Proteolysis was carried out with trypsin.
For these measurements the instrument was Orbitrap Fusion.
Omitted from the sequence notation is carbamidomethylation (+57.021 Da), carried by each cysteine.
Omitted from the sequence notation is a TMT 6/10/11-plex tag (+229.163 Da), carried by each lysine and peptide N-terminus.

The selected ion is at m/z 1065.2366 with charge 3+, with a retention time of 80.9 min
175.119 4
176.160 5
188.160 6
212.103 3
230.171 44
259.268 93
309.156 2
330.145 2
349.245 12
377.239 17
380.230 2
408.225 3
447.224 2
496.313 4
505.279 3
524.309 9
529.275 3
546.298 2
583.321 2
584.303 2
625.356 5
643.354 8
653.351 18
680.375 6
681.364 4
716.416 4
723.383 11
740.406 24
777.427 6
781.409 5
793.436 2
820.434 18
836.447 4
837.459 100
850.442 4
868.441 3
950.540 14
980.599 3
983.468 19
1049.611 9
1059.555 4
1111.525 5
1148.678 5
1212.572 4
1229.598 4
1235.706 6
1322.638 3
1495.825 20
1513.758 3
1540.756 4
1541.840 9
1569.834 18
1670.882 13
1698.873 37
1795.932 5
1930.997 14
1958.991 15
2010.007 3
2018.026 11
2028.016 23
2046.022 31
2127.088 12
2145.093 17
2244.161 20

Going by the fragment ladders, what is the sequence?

From precursor m/z 1065.2366 and charge 3+, the neutral mass comes to 3192.688 Da.

Reading the y ions from the C-terminus, with water plus a proton (19.018) as the start:
y1 175.119: +156.101 = R
y? 546.298: +371.179 = residues left unassigned
y? 643.354: +97.056 = P
y? 740.406: +97.052 = P
y? 837.459: +97.053 = P
y? 950.540: +113.081 = L/I
y? 1049.611: +99.071 = V
y? 1148.678: +99.067 = V
y? 1235.706: +87.028 = S
y? 1495.825: +260.119 = tentatively L/I + M(+15.99), or P + Y, order unknown
Gap from the last y ion to MH+: 1697.87 = residues left unassigned

b ions: N-terminus first, starting mass one proton (1.007):
b1 377.239: +376.232 = F with the terminal +229.16
b2 524.309: +147.070 = F
b3 653.351: +129.042 = E
b? 781.409: +128.058 = tentatively Q, or A + G, order unknown
b? 868.441: +87.032 = S
b? 983.468: +115.027 = D
b? 1111.525: +128.057 = Q
b? 1212.572: +101.047 = T
b? 1569.834: +357.262 = K(+229.16)
b? 1698.873: +129.039 = E
b? 1795.932: +97.059 = P
b? 1958.991: +163.059 = Y
b? 2046.022: +87.031 = S
b? 2145.093: +99.071 = V
b? 2244.161: +99.068 = V

What the steps support is FFE{128.058}SDQTKEPYSVVLPPP{371.179}R; they leave the rest open. I and L are not distinguished.

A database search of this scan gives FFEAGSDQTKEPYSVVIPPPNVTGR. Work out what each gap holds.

128.058 Da is AG, whose residues add up to 128.059.
371.179 Da is NVTG, whose residues add up to 371.180.
The peptide's calculated mass is 3192.686 Da.

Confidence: very strong
Peak assignments: {"y8": 837.46, "cleaved tag": 230.17, "b11": 1698.87, "b14": 2046.02, "y7": 740.41, "b14-H2O": 2028.02, "b16": 2244.16, "y14": 1495.83, "b7": 983.47, "b10": 1569.83, "y8-NH3": 820.43, "b3": 653.35, "b15": 2145.09, "b1": 377.24, "b13": 1958.99, "a13": 1931.00, "y9": 950.54, "a11": 1670.88, "b15-H2O": 2127.09, "a1": 349.25, "y7-NH3": 723.38, "a14": 2018.03, "b2": 524.31, "a10": 1541.84, "y10": 1049.61, "y6": 643.35, "y12": 1235.71, "b8": 1111.53, "b5": 781.41, "y11": 1148.68, "a3": 625.36, "b12": 1795.93, "parent-NH3^3+": 1059.56, "a2": 496.31, "y1": 175.12, "b9": 1212.57, "int. QTKE": 716.42, "b6": 868.44, "int. PPNV": 408.23, "int. PN": 212.10, "y5-NH3": 529.28, "int. PPPNV": 505.28, "int. PYSV": 447.22, "int. PPN": 309.16, "y5": 546.30}